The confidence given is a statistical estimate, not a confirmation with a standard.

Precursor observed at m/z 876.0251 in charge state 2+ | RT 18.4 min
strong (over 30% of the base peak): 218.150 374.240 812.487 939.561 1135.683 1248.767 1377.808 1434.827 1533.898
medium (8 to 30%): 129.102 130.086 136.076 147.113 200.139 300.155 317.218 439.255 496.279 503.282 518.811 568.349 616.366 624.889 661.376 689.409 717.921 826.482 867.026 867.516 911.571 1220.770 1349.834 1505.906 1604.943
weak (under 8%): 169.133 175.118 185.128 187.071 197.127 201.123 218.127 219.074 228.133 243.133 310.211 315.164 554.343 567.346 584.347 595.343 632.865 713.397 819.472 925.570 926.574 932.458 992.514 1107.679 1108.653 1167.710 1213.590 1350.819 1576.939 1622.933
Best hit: ISNIRELLPVLEGVAK
Match probability: 0.99
Competing matches: n/a
Molecular formula: C79H139N21O23
Precursor error: +0.2 ppm
Intensity explained: 88%
Residues the ladder does not order: I1-S2, I4-R5
Fragment assignments: 147.11 -> y1, 218.15 -> y2, 317.22 -> y3, 374.24 -> y4, 503.28 -> y5, 616.37 -> y6, 812.49 -> y8, 925.57 -> y9, 201.12 -> b2, 315.16 -> b3, 584.35 -> b5, 713.40 -> b6, 826.48 -> b7, 939.56 -> b8, 518.81 -> b9++, 1135.68 -> b10, 568.35 -> b10++, 1248.77 -> b11, 624.89 -> b11++, 1377.81 -> b12, 689.41 -> b12++, 1434.83 -> b13, 717.92 -> b13++, 1533.90 -> b14, 1604.94 -> b15, 129.10 -> y1-H2O, 130.09 -> y1-NH3, 200.14 -> y2-H2O, 911.57 -> a8, 1220.77 -> a11, 1505.91 -> a14, 1576.94 -> a15, 867.03 -> p-H2O++, 867.52 -> p-NH3++, 169.13 -> internal-PV-CO, 187.07 -> internal-EG, 197.13 -> internal-PV, 228.13 -> internal-NI, 243.13 -> internal-EL, 300.16 -> internal-LEG, 310.21 -> internal-LPV, 439.26 -> internal-PVLE, 496.28 -> internal-PVLEG, 595.34 -> internal-PVLEGV

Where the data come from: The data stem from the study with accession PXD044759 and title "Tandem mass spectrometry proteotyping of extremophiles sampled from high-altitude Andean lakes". Digested with trypsin. Acquired on Q Exactive HF.